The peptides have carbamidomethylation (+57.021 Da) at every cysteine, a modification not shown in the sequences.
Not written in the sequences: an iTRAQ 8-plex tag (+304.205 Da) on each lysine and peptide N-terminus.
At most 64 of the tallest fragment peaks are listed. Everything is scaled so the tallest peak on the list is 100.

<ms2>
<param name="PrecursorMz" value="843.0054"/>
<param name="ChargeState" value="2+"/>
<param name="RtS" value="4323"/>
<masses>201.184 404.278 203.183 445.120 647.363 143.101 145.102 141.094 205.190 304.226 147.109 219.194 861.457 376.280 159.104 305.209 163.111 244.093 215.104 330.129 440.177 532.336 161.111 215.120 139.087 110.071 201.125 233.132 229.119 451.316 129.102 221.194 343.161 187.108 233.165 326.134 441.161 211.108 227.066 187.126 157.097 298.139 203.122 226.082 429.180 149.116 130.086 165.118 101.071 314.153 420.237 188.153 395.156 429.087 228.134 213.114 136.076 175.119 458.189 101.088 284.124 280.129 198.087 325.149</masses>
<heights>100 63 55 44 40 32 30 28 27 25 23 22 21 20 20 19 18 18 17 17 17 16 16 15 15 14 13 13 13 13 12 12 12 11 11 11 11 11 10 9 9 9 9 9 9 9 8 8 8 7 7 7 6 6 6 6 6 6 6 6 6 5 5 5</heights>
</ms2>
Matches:
  VQDVDLFIK	high
Molecular formula: C64[13C]14H129N17[15N]2O21; Calculated mass: 1684.0021 Da; Error: -3.5 ppm; Bond coverage: 5 of 8; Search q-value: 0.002; Measured neutral mass: 1683.996 Da; Order not fixed by the main ion series: V4-D5, L6-I8
Assigned peaks: {"451.316": "y1", "404.278": "b1", "532.336": "b2", "647.363": "b3", "861.457": "b5", "376.280": "a1", "101.071": "Imm-Q", "305.209": "whole tag"}

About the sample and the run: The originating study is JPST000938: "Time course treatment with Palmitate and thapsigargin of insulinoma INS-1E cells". Sample source (organism): Rattus rattus. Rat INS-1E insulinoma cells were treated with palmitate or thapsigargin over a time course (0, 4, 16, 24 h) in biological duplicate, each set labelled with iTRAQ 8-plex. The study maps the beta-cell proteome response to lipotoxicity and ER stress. Digestion protease: trypsin. Fragment spectra were generated by HCD and measured on LTQ Orbitrap Velos.